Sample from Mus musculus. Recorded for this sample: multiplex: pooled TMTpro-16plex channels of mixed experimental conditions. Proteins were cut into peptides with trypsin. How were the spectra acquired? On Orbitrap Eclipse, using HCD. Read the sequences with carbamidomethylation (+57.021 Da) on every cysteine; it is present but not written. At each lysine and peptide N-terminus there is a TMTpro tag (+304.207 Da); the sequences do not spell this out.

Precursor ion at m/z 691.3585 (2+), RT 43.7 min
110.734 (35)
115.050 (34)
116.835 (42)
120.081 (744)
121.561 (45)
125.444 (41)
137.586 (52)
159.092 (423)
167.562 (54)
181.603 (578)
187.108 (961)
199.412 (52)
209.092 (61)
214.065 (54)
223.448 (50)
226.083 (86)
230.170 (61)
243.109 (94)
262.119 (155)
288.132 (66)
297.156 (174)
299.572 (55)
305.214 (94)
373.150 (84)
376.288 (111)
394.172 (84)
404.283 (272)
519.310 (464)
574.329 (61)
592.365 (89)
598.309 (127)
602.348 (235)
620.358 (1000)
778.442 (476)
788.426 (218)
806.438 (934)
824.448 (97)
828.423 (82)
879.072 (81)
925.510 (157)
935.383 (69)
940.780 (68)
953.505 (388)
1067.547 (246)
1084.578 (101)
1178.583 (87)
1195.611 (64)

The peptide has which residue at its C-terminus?
That is alanine (A).

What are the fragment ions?
187.11 is y2 +PA; 404.28 is b1 +V; 519.31 is b2 +D; 620.36 is b3 +T; 806.44 is b4 +W; 953.51 is b5 +F; 1067.55 is b6 +N; 1195.61 is b7 +Q; 297.16 is y3-18; 602.35 is b3-18; 788.43 is b4-18; 1178.58 is b7-17; 376.29 is a1; 592.37 is a3; 778.44 is a4; 925.51 is a5; 243.11 is internal-NQ; 262.12 is internal-FN; 288.13 is internal-TW; 120.08 is F immonium; 159.09 is W immonium; 305.21 is whole tag

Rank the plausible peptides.
VDTWFNQPA, firm